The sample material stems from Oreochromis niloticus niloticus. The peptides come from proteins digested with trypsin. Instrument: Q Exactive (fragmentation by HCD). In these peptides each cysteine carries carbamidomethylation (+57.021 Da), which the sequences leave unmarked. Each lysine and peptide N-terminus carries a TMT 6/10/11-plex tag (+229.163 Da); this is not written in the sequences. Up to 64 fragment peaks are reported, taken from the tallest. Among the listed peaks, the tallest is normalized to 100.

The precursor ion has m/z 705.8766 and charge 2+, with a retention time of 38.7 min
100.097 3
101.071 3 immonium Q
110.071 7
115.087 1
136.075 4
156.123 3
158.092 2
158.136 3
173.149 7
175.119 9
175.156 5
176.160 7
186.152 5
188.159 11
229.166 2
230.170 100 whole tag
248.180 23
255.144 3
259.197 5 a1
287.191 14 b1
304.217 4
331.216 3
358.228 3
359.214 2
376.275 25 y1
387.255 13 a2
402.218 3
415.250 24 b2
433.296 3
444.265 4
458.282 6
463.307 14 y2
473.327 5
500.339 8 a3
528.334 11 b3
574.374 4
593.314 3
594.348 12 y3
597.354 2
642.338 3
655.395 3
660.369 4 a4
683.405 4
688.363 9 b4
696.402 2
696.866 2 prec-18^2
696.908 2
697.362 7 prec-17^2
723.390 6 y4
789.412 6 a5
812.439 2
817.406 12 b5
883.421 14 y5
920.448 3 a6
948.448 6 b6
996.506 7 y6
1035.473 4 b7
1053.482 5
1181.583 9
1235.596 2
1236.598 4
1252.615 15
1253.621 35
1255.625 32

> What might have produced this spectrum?
GQLCEMSK
Estimated probability: 99%

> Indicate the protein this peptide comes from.
type I protein arginine methyltransferase (PRMT1, A0A669F0F6), residues 337 to 344.

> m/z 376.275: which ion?
m/z 376.275 is y1: the last residue (K), charge 1+.

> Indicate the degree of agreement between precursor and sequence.
Using the theoretical m/z of 705.8779, one obtains an error of -1.8 ppm.